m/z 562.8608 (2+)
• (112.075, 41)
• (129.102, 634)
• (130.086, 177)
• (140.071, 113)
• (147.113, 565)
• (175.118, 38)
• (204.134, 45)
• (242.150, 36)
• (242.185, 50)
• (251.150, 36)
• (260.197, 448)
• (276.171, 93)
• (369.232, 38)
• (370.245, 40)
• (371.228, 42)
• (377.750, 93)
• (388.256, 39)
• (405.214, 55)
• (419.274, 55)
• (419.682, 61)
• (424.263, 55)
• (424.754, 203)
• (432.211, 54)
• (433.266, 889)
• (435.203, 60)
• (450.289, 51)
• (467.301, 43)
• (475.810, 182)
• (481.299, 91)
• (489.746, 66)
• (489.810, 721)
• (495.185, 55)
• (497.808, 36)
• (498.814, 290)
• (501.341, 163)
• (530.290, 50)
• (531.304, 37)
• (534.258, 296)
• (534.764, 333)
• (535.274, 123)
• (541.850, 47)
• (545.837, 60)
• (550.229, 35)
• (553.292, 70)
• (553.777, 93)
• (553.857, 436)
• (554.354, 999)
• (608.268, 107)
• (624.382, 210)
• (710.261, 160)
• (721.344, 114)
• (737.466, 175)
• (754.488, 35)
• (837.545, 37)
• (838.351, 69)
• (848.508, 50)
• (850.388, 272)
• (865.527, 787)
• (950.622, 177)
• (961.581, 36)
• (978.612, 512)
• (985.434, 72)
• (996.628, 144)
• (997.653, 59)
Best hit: KPRLELQIK, probability 0.99
PTMs: none
Explained intensity: 72%
Bond coverage: 6 of 8
Precursor neutral mass: 1123.707 Da
Residues the ladder does not order: R3-E5
Matched peaks: {"554.354": "precursor-17^2", "433.266": "b7^2", "865.527": "b7", "489.810": "b8^2", "129.102": "y1-18", "147.113": "y1", "978.612": "b8", "260.197": "y2", "553.857": "precursor-18^2", "498.814": "y8^2", "624.382": "b5", "424.754": "b7-17^2", "130.086": "y1-17", "950.622": "a8", "737.466": "b6", "501.341": "y4", "996.628": "y8", "481.299": "b8-17^2", "424.263": "b7-18^2", "450.289": "y7^2", "848.508": "b7-17", "242.185": "y2-18", "371.228": "y3-17", "370.245": "y3-18", "388.256": "y3", "369.232": "b6^2", "961.581": "b8-17", "242.150": "int. LQ"}

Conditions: Conditions of this sample: run type: standard. Acquired with HCD fragmentation. No biological sample was used; the peptides were synthesised.